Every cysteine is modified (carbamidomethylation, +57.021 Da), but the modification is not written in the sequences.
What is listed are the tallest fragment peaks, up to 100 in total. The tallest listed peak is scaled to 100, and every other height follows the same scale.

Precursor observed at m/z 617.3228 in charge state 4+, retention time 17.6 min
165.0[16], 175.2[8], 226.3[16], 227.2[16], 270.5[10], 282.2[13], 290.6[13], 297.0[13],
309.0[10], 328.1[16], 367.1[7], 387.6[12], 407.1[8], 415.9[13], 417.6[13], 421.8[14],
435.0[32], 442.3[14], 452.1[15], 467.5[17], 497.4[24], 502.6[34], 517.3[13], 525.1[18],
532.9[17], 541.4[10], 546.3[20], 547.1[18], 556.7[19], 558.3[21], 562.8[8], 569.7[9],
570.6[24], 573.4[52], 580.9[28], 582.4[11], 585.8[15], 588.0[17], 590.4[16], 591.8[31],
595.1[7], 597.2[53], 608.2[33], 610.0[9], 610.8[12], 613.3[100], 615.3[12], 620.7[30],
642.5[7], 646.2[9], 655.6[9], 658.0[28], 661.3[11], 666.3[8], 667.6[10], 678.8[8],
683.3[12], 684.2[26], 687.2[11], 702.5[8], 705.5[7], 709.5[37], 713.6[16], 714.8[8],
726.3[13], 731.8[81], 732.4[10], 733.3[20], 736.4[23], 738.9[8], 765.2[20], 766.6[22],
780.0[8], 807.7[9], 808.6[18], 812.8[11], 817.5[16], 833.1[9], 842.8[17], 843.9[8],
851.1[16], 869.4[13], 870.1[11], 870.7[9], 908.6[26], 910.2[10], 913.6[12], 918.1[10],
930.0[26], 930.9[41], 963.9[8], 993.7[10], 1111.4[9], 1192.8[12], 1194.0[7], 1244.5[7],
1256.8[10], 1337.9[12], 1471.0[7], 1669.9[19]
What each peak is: y1 (175.2) | y4 (546.3) | y10 (1192.8) | y10²⁺ (597.2) | y11²⁺ (661.3) | y12²⁺ (709.5) | y13³⁺ (502.6) | y14²⁺ (817.5) | y16²⁺ (930.0) | y16³⁺ (620.7) | y20³⁺ (780.0) | b5 (608.2) | b6 (705.5) | b13 (1471.0) | b18³⁺ (684.2) | b5-H2O (590.4) | y7²⁺ or y11-H2O³⁺ (435.0) | b10²⁺ or b15-H2O³⁺ (573.4) | y10-H2O²⁺ or y15³⁺ (588.0) | y10 isotope (1194.0)
Proposed sequence: KDHNIPQESPKPVKHQGELER
Est. probability: 99%
Chemical formula: C106H172N34O34 | Theoretical neutral mass: 2465.2775 Da | Mass error: -6.2 ppm | Share of listed intensity explained: 26% | Bond coverage: 12 of 20 | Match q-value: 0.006 | Taxon: Homo sapiens | Order not shown by the fragments: D2-I5, P12-V13, K14-G17, L19-E20

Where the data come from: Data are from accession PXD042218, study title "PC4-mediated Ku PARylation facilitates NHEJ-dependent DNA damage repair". The sample is from Homo sapiens. Digestion enzyme: trypsin. Instrument: Orbitrap Fusion; fragmentation: HCD. Fragments were measured at unit resolution, so match them within 0.5 m/z.